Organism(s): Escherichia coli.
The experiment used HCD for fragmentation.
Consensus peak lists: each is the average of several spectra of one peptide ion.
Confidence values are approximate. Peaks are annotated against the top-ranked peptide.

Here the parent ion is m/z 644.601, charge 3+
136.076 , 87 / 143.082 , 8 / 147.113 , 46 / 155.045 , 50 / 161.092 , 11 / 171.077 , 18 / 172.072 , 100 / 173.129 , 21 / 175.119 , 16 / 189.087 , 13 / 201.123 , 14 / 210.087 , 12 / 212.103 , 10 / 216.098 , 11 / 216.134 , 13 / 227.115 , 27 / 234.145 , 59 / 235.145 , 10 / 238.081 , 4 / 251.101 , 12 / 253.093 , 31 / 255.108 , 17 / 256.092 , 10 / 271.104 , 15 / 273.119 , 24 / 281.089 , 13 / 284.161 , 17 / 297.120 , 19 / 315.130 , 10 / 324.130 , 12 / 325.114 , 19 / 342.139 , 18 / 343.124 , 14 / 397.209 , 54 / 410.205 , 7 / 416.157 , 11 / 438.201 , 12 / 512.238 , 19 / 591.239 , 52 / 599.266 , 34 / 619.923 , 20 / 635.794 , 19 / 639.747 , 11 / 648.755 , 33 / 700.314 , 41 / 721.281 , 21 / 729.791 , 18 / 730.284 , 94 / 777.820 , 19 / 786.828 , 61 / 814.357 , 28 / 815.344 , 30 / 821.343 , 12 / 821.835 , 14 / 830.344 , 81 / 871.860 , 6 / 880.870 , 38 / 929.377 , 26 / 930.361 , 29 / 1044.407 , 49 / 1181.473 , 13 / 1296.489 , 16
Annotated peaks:
ion	m/z
b2	172.072
y12++	730.284
imm(Y)	136.076
y14++	830.344
y13++	786.828
y2	234.145
y3	397.209
y10++	591.239
b2-NH3	155.045
y9	1044.407
y1	147.113
y6	700.314
y15++	880.870
y5	599.266
y11++	648.755
internal DH	253.093
y7	815.344
y8	930.361
y16-NH3++	929.377
b3	273.119
y12-H2O++	721.281
internal SL-CO	173.129
y13-H2O++	777.820
y4	512.238
internal TS-H2O	171.077
b4-H2O	342.139
b3-H2O	255.108
y11	1296.489
b4-NH3	343.124
internal SL	201.123
y14-NH3++	821.835
internal TS	189.087
y10	1181.473
y2-H2O	216.134
y14-H2O++	821.343
internal YS	251.101
internal YDH	416.157
y11-H2O++	639.747
internal NT	216.098
internal TS-CO	161.092
b3-NH3	256.092
y2 M+1	235.145
y15-H2O++	871.860
Best match: GNTSLYDHNDN(deam)TSDYSK
Probability correct: 0.55
Other candidates: GNTSLYDHN(deam)DNTSDYSK - 0.45